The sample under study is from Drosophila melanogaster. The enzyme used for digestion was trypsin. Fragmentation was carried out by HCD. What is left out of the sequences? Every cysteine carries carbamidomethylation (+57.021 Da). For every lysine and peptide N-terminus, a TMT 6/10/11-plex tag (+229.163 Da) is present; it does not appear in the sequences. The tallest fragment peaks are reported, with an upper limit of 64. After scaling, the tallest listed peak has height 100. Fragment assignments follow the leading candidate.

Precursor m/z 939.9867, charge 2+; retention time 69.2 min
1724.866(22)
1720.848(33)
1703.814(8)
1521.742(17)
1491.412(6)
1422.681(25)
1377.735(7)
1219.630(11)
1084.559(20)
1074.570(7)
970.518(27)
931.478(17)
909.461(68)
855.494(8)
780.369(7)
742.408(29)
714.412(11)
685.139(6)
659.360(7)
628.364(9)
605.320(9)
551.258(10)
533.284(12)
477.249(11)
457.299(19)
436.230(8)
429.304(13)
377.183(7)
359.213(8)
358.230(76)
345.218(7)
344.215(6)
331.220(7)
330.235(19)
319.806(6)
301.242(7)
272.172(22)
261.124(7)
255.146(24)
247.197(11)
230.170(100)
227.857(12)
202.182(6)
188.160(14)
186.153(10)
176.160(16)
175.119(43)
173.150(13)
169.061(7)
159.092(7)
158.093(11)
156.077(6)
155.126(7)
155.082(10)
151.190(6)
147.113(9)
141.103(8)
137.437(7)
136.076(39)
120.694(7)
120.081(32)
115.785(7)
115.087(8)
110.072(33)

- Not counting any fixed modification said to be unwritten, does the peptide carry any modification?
  No, there is none to report.

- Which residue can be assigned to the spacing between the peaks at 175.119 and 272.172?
  The spacing of 97.053 matches proline (P), whose residue mass is 97.053.

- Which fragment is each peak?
  120.081 (imm. F) | 136.076 (imm. Y) | 158.093 (y1-NH3) | 175.119 (y1) | 230.170 (whole tag) | 255.146 (y2-NH3) | 272.172 (y2) | 330.235 (a1) | 358.230 (b1) | 377.183 (internal-NYV) | 429.304 (a2) | 457.299 (b2) | 533.284 (y4) | 628.364 (b4) | 714.412 (a5) | 742.408 (b5) | 855.494 (b6) | 909.461 (y7) | 931.478 (precursor-NH3^2+) | 970.518 (b7) | 1084.559 (b8) | 1422.681 (y12) | 1521.742 (y13)

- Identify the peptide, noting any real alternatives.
  QVGNNIDNYVNFPR
Reliability: confident, 99%

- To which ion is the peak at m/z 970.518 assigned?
  The peak at m/z 970.518 is assigned to b7, which represents the first 7 residues (QVGNNID), charge 1+.

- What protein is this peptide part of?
  Multifunctional fusion protein (P5CDh1, Q8T3P0), residues 308 to 321.

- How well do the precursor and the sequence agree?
  theoretical_mz=939.9866; error=+0.1 ppm.

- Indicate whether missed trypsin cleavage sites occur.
  There are none.